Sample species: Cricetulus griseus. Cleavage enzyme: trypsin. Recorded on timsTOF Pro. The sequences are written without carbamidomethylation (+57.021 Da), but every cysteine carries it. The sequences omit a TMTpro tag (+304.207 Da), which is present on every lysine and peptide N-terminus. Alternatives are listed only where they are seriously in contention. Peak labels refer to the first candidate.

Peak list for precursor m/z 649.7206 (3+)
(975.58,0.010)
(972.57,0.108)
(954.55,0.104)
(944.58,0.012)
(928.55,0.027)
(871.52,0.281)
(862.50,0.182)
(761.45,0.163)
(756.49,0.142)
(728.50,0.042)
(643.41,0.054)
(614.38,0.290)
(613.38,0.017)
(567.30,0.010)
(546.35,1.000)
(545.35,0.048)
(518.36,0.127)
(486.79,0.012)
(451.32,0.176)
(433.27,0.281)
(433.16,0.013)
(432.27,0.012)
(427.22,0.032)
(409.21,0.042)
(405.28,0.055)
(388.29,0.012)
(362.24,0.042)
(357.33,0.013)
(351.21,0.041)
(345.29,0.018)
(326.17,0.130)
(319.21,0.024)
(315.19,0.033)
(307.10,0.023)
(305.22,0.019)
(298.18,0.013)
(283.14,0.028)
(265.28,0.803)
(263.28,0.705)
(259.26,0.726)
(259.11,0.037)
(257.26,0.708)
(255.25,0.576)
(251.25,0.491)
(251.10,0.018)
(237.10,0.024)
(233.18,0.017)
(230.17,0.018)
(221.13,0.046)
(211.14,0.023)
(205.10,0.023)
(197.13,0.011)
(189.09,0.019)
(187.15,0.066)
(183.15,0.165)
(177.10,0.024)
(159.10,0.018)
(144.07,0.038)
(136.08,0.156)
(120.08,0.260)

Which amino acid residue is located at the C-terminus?
Lysine, symbol K.

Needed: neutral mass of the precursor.
In daltons, 1946.140, from (m/z − 1.00728) × 3.

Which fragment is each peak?
y1 at 451.32, y2 at 614.38, y3 at 761.45, y4 at 862.50, y5 at 975.58, b1 at 362.24, b2 at 433.27, b3 at 546.35, b4 at 643.41, b5 at 756.49, b6 at 871.52, b7 at 972.57, b7-H2O at 954.55, a2 at 405.28, a3 at 518.36, a5 at 728.50, int PLD at 326.17, int PLDT at 427.22, F immonium at 120.08, Y immonium at 136.08, cleaved tag at 305.22

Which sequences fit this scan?
GALPLDTITFYK
Assignment confidence: secure

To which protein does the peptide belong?
Endoplasmic reticulum resident protein 29 (Erp29, G3H284), residues 37 to 48.

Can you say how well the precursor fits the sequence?
m/z calculated: 649.7197. Resulting error: +1.3 ppm.